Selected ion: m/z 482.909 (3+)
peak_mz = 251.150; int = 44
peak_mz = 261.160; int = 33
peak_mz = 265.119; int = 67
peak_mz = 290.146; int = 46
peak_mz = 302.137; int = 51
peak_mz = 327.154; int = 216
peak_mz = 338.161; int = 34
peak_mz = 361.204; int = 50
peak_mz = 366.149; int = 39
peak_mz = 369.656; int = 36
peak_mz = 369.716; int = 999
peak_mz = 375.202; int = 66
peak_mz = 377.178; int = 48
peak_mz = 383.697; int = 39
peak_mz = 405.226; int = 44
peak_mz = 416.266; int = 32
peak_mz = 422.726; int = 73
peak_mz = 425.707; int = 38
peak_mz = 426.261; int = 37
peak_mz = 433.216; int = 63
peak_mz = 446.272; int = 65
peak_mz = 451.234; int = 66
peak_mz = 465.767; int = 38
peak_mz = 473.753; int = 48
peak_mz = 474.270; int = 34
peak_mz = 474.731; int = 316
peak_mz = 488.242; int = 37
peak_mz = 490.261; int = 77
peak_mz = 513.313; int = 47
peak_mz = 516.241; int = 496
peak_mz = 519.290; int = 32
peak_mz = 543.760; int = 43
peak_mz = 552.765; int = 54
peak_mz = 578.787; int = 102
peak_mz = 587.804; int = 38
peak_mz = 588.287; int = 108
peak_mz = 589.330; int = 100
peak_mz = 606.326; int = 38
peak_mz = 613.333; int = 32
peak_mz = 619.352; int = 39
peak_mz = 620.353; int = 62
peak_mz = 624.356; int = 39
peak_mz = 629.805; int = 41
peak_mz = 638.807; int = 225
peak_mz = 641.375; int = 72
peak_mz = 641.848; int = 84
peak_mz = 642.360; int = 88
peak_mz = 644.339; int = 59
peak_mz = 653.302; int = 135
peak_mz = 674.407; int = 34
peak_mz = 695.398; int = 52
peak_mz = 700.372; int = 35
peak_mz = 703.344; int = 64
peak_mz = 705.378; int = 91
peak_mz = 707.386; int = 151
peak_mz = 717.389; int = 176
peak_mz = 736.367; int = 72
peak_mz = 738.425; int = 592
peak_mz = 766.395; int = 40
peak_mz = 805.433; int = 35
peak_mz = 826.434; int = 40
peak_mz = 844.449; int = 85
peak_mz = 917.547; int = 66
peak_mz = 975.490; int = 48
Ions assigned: 302.137 is int(TAE), 416.266 is y4, 422.726 is y8^2, 488.242 is y9^2, 516.241 is b10^2, 543.760 is y10-18^2, 552.765 is y10^2, 588.287 is y11^2, 620.353 is y6, 629.805 is y12-18^2, 638.807 is y12^2, 707.386 is y7, 826.434 is y8-18, 844.449 is y8, 975.490 is y9
Leading candidate: AVTAEMHSGFGALR
Confidence: almost certain
Next best: none in contention
Mods: none | Molecular formula: C62H99N19O19S | Calculated mass: 1445.7085 Da | Matched intensity: 25% | Bonds covered: 8 of 13 | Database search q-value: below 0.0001 | Source protein: Glutathione S-transferase domain protein (MXAN_0874, Q1DDY8) | Position in protein: 98-111 | Protein's organism: Myxococcus xanthus | Order not shown by the fragments: A1-V2, G9-F10, G11-R14

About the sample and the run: Species: Myxococcus xanthus DK 1622. Sample details: strain: DK1622 background; material: cells. Protease used: trypsin. The fragmentation method was HCD, and the measurements were made on Orbitrap Exploris 480.